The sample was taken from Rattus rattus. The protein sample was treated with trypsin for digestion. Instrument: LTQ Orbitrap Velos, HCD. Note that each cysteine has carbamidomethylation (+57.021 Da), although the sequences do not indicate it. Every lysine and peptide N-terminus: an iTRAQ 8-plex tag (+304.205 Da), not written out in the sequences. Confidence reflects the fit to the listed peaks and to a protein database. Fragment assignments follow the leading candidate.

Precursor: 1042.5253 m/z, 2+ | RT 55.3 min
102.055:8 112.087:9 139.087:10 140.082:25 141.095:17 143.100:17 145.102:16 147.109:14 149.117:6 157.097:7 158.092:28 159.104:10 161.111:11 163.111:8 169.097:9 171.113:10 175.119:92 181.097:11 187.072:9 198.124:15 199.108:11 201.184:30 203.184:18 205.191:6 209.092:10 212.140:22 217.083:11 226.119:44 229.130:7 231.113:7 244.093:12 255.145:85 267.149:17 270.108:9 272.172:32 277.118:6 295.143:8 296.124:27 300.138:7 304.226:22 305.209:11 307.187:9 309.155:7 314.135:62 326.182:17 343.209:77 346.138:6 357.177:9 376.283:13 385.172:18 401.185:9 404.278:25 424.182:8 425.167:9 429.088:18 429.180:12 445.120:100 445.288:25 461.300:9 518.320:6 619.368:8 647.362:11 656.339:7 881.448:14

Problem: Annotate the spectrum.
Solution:
175.119: y1 +R
272.172: y2 +P
343.209: y3 +A
656.339: y6 +PTD
881.448: y8 +PQ
404.278: b1 +V
461.300: b2 +G
518.320: b3 +G
647.362: b4 +E
158.092: y1-NH3
255.145: y2-NH3
326.182: y3-NH3
376.283: a1
619.368: a4
244.093: internal GGE
296.124: internal PTD-H2O
314.135: internal PTD
385.172: internal PTDA
424.182: internal EFF
102.055: imm(E)
112.087: imm(R-NH3)
305.209: tag ion

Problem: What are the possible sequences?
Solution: VGGEFFFDPQPTDAPR
Estimated confidence: high

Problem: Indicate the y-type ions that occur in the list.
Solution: y1, y2, y3, y6 and y8.